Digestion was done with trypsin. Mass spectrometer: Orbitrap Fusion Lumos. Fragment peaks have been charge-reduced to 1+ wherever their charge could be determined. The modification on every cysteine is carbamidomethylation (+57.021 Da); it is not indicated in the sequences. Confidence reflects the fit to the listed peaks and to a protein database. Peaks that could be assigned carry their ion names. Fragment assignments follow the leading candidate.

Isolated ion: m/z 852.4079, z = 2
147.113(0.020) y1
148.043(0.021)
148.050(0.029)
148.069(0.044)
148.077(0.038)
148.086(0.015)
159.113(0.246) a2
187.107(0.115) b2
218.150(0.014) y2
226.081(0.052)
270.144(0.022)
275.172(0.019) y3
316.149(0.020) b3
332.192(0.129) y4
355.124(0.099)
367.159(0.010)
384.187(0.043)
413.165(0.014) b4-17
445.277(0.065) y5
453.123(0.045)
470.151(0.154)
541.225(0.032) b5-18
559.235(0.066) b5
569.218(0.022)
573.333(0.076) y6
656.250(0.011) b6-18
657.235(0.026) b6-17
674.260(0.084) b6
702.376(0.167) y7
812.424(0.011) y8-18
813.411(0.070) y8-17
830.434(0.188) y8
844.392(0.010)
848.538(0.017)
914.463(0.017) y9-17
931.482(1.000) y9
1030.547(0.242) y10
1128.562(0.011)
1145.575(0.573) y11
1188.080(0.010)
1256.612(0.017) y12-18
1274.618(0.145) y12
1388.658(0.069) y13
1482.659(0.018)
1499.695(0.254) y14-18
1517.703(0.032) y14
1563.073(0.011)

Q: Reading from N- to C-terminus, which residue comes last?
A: Lysine (K)

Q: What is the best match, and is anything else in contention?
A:
#1 SVT[Formyl]NEDVTQEQLGGAK (90%)

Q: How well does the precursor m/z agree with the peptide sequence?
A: The error is +0.2 ppm, given a calculated m/z of 852.4078.

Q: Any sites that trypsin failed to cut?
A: It has none.